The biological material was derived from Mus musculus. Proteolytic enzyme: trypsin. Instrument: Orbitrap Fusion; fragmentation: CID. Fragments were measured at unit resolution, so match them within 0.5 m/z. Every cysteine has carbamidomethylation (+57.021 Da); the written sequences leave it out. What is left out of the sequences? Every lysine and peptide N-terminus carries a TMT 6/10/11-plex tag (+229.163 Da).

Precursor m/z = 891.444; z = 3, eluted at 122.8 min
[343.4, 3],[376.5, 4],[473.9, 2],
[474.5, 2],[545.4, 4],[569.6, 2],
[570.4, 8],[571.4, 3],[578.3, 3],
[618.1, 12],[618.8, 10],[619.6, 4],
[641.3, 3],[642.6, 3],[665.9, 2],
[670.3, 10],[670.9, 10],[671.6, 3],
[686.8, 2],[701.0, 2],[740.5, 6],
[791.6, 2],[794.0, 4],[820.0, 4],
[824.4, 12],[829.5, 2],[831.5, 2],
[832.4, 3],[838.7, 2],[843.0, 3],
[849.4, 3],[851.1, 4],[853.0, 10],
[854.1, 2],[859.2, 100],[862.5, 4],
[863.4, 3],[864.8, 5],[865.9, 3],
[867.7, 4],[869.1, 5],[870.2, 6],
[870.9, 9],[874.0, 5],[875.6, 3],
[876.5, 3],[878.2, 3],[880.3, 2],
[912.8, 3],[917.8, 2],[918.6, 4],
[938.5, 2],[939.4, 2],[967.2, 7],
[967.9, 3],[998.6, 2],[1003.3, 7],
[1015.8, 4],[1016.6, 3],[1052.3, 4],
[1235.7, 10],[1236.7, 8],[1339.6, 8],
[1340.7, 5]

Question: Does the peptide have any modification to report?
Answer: Yes, the peptide carries phosphorylation on S10.

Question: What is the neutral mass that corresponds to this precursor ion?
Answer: The calculation (m/z − 1.00728) × 3 returns 2671.310 Da.

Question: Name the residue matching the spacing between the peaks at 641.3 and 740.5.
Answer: Gap: 99.2 | Match: valine (V) | Residue mass: 99.1

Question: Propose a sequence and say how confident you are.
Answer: IMAPPERDMS(+79.97)PPEGDVAPPK [almost certain]

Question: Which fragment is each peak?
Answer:
ion	m/z
b1	343.4
y1	376.5
b2	474.5
b3	545.4
y3 or b8++	570.4
y10++	618.1
y4	641.3
b4	642.6
b10-H3PO4++	670.3
y5	740.5
prec-H3PO4+++	859.2
b17-H3PO4++	1003.3
y10	1235.7
y10 isotope	1236.7
b10-H3PO4	1339.6
b10-H3PO4 isotope	1340.7

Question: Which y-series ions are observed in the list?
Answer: y1, y4, y5 and y10.

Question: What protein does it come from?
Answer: Capping protein inhibiting regulator of actin like (Cracdl, E9Q3M9), residues 498 to 517.

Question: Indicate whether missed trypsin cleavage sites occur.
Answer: The enzyme failed to cut after R7, giving a count of 1.